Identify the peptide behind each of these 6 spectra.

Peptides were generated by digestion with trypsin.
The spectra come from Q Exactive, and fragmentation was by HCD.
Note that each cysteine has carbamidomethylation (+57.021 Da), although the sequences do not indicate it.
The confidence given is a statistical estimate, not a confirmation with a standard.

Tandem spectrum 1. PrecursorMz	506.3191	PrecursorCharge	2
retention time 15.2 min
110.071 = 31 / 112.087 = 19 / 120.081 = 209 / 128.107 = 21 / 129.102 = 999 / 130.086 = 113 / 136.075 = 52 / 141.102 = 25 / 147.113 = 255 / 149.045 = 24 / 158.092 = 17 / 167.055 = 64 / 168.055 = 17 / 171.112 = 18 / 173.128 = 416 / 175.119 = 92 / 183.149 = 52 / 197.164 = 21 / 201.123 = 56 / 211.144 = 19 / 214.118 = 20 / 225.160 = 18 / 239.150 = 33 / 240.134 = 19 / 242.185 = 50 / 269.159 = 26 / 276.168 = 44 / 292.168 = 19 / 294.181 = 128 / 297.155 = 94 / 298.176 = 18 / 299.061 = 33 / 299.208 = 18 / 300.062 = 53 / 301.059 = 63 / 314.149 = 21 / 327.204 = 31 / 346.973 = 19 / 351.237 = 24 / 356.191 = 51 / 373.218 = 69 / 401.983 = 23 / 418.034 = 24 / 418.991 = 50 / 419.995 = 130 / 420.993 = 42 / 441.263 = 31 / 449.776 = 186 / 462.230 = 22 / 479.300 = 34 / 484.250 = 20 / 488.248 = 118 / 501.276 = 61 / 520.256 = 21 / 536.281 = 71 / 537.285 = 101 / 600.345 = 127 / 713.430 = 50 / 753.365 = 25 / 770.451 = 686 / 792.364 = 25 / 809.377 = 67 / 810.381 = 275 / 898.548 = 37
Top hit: IKGLVQPTR
P(correct): 99%
Also possible: none in contention
Labelled peaks: 112.087 Imm-R-NH3, 158.092 y1-NH3, 175.119 y1, 225.160 b2-NH3, 242.185 b2, 276.168 y2, 299.208 b3, 356.191 y3-NH3, 373.218 y3, 441.263 y8-NH3^2+, 449.776 y8^2+, 484.250 y4-NH3, 501.276 y4, 600.345 y5, 713.430 y6, 770.451 y7, 898.548 y8

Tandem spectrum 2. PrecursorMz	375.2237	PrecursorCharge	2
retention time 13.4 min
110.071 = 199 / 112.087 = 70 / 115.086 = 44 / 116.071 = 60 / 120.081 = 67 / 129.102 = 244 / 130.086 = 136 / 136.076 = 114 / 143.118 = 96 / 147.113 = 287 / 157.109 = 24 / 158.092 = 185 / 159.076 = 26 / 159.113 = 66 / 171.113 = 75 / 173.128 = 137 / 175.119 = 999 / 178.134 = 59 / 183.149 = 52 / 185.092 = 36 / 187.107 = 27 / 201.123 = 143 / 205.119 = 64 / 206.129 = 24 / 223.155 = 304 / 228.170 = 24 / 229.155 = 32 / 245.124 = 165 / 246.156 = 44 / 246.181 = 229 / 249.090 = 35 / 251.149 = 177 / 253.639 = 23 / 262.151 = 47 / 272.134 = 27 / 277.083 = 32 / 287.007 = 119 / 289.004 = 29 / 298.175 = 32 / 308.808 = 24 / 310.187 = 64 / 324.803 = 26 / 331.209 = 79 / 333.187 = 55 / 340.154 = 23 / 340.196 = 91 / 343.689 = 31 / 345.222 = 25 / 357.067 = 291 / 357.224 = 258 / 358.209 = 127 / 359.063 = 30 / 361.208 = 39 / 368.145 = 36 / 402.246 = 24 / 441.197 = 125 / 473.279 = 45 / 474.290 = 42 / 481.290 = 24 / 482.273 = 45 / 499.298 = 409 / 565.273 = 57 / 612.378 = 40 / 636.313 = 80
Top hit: HLPIGGR
P(correct): 95%
Also possible: none in contention
Labelled peaks: 110.071 Imm-H, 112.087 Imm-R-NH3, 157.109 y1-H2O, 158.092 y1-NH3, 175.119 y1, 223.155 a2, 251.149 b2, 272.134 y3-NH3, 402.246 y4, 482.273 y5-NH3, 499.298 y5, 612.378 y6

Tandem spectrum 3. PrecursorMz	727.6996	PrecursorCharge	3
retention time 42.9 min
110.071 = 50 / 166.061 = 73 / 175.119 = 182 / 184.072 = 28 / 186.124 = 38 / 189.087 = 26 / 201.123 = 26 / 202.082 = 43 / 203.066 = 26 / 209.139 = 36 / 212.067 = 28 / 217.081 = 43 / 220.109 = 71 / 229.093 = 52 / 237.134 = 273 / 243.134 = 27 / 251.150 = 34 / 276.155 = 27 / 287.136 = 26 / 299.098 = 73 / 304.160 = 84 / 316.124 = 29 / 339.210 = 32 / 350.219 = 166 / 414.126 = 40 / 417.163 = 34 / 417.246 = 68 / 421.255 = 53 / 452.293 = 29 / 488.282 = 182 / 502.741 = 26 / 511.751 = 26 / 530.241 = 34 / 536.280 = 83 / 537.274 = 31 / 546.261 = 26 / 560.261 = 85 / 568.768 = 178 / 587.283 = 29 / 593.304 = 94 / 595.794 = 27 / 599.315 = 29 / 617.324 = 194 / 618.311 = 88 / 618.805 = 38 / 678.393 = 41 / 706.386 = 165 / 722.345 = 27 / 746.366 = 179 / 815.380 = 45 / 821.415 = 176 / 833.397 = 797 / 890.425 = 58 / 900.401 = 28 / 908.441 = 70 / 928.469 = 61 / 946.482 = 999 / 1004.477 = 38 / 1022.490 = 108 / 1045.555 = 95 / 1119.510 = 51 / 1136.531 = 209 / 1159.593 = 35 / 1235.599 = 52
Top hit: VHLADGLDSNNVLSEEAIER
P(correct): 99%
Also possible: none in contention
Labelled peaks: 110.071 Imm-H, 175.119 y1, 184.072 SN-H2O internal, 189.087 SE-CO internal, 201.123 LS internal, 202.082 SN internal, 203.066 DS internal, 209.139 a2, 217.081 SE internal, 229.093 NN internal, 237.134 b2, 243.134 IE internal, 251.150 HL internal, 287.136 y2-NH3, 304.160 y2, 316.124 SNN internal, 350.219 b3, 417.163 SEEA internal, 417.246 y3, 421.255 b4, 488.282 y4, 502.741 b10-H2O^2+, 511.751 b10^2+, 536.280 b5, 560.261 b11-NH3^2+, 568.768 b11^2+, 593.304 b6, 599.315 y5-H2O, 617.324 y5, 678.393 a7, 706.386 b7, 746.366 y6, 815.380 y7-H2O, 821.415 b8, 833.397 y7, 908.441 b9, 928.469 y8-H2O, 946.482 y8, 1004.477 b10-H2O, 1022.490 b10, 1045.555 y9, 1119.510 b11-NH3, 1136.531 b11, 1159.593 y10, 1235.599 b12

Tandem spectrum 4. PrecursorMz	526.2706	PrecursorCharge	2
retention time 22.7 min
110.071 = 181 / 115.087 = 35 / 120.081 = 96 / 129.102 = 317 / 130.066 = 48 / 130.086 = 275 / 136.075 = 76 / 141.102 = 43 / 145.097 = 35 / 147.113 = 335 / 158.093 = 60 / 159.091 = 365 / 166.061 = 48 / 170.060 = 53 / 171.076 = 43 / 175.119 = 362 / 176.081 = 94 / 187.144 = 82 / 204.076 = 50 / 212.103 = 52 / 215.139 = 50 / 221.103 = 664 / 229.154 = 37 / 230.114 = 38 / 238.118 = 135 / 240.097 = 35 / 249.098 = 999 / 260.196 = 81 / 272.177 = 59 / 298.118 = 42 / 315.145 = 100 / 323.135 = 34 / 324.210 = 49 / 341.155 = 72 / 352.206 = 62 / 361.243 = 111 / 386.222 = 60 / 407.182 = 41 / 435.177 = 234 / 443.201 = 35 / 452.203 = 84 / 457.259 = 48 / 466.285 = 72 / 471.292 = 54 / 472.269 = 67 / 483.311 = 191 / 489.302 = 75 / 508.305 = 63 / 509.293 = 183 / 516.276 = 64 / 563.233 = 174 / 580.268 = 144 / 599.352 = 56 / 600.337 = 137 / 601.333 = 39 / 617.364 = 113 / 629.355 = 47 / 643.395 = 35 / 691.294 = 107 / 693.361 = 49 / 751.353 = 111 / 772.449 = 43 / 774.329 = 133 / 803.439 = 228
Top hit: (pyro)-QHWQQTLK
P(correct): 99%
Also possible: none in contention
Labelled peaks: 110.071 Imm-H, 129.102 y1-H2O, 130.086 y1-NH3, 147.113 y1, 159.091 Imm-W, 187.144 TL-CO internal, 212.103 QT-H2O internal, 215.139 TL internal, 221.103 a2, 230.114 QT internal, 249.098 b2, 260.196 y2, 315.145 WQ internal, 361.243 y3, 407.182 a3, 435.177 b3, 443.201 WQQ internal, 452.203 HWQ internal, 471.292 y4-H2O, 489.302 y4, 563.233 b4, 599.352 y5-H2O, 600.337 y5-NH3, 617.364 y5, 691.294 b5, 774.329 b6-H2O, 803.439 y6

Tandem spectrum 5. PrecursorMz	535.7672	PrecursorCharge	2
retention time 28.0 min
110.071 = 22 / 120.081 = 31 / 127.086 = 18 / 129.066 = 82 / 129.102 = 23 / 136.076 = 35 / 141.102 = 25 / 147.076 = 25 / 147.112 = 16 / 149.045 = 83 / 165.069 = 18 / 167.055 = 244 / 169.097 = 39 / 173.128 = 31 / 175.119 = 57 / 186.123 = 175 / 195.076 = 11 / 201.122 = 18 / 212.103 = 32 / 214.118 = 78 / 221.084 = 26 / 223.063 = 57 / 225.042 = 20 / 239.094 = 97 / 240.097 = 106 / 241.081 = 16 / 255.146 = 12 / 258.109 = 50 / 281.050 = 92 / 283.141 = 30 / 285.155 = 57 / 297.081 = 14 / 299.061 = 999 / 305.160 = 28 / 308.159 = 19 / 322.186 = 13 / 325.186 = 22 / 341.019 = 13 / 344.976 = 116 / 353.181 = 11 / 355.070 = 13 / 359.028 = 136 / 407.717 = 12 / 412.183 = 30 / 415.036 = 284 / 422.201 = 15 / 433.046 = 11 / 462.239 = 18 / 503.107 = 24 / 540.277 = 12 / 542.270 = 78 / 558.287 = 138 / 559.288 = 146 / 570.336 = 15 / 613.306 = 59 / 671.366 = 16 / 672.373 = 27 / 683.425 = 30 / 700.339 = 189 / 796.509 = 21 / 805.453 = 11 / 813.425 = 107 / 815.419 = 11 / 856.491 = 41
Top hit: EQISAGYFR
P(correct): 99%
Also possible: none in contention
Labelled peaks: 120.081 Imm-F, 136.076 Imm-Y, 175.119 y1, 240.097 b2-H2O, 241.081 b2-NH3, 258.109 b2, 305.160 y2-NH3, 322.186 y2, 353.181 b3-H2O, 462.239 y8-H2O^2+, 542.270 y4, 613.306 y5, 700.339 y6, 813.425 y7

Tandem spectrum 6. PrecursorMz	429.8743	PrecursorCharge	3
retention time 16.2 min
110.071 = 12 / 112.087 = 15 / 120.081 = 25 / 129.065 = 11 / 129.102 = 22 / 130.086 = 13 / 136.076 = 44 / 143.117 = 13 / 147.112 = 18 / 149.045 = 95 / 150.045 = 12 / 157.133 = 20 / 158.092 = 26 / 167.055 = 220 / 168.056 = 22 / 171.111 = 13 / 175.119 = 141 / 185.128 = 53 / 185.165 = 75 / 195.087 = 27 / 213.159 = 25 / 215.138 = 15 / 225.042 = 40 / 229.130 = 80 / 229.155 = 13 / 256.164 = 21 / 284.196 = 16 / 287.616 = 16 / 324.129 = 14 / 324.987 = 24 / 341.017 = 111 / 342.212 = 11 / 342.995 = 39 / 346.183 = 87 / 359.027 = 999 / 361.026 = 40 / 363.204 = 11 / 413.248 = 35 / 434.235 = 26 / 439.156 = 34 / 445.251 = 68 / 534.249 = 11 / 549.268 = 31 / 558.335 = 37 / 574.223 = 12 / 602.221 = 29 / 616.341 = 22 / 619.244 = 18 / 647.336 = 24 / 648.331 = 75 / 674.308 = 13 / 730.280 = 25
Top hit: GHEDYQLVGNR
P(correct): 99%
Also possible: none in contention
Labelled peaks: 110.071 Imm-H, 112.087 Imm-R-NH3, 136.076 Imm-Y, 158.092 y1-NH3, 175.119 y1, 195.087 b2, 324.129 b3, 346.183 y3, 439.156 b4, 445.251 y4, 558.335 y5, 574.223 a5, 602.221 b5, 730.280 b6